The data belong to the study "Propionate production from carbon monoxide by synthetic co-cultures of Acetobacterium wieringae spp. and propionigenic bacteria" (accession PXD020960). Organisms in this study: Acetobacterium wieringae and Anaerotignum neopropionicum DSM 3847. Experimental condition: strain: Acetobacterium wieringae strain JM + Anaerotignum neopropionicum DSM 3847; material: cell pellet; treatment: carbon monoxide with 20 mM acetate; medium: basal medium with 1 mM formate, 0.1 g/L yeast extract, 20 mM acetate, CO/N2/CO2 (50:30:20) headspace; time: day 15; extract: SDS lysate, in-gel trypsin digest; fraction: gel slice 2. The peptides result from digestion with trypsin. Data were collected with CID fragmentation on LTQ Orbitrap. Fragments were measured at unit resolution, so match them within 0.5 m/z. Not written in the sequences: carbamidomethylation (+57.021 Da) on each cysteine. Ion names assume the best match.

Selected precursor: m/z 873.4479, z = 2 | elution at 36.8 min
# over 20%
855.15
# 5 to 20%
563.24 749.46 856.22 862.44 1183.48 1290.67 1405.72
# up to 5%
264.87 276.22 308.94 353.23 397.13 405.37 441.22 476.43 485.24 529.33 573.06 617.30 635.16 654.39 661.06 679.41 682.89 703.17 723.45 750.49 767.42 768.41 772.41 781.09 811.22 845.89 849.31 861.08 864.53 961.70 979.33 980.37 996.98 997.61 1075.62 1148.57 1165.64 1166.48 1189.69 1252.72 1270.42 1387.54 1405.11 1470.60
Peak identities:
749.46	y6
862.44	y7
563.24	y5
1183.48	b11
1405.72	y12
1290.67	y11
980.37	b10-NH3
1165.64	b11-H2O
997.61	b10
961.70	y8
1189.69	y10
1166.48	b11-H2O isotope
1075.62	y9
767.42	b8-H2O
476.43	y4
864.53	prec-H2O(2+)
405.37	y3
772.41	y14-H2O(2+)
276.22	y2
750.49	y6 isotope
Leading candidate: ALGVDTNNVLWSAETR (prob. 99%)
Modified residues: none | Theoretical neutral mass: 1744.8744 Da | Precursor error: +3.9 ppm | Share of listed intensity explained: 39% | Bond coverage: 11 of 15 | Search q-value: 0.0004 | Protein: Copper amine oxidase-like N-terminal domain-containing protein (CLNEO_01590, A0A136WHZ4) | Protein's organism: Anaerotignum neopropionicum | Observed mass: 1744.881 Da | Residues whose order the peaks leave open: A1-V4, T15-R16